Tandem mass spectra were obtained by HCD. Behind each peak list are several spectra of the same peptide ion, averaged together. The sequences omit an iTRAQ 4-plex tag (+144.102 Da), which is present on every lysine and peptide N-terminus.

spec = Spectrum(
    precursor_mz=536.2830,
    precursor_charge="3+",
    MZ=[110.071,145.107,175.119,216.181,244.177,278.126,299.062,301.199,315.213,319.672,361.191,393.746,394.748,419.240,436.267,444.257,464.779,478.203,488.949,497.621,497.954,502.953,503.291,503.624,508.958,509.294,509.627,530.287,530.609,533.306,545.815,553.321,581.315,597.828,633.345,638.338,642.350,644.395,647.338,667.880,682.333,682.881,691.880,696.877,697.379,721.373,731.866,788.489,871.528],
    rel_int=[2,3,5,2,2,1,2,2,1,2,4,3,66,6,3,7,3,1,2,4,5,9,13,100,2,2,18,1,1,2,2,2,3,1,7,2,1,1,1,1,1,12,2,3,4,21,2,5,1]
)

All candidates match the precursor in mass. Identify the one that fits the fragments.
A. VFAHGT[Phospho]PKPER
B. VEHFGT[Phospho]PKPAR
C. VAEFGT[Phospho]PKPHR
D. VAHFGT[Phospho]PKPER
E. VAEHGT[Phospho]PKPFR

Option: E; peptide: VAEHGT[Phospho]PKPFR. Matches (b and y ions) = 3 for A, 3 for B, 5 for C, 4 for D and 11 for E.

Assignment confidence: 99%
Ions assigned:
ion	m/z
precursor-H3PO4^3	503.62
y5^2	394.75
b6-H3PO4	721.37
y10-H3PO4^2	633.35
b3	444.26
y3	419.24
y5	788.49
y1	175.12
b6-H3PO4^2	361.19
y6-H3PO4^2	436.27
y7-H3PO4^2	464.78
b4	581.32
tag ion	145.11
y8-H3PO4^2	533.31
b5	638.34
b8-H3PO4^2	545.82
a1	216.18
a4	553.32
imm H	110.07
b1	244.18
b5^2	319.67
y10^2	682.33
y9-H3PO4^2	597.83
b10-H3PO4^2	667.88
y6-H3PO4	871.53
b2	315.21
precursor-NH3^3	530.61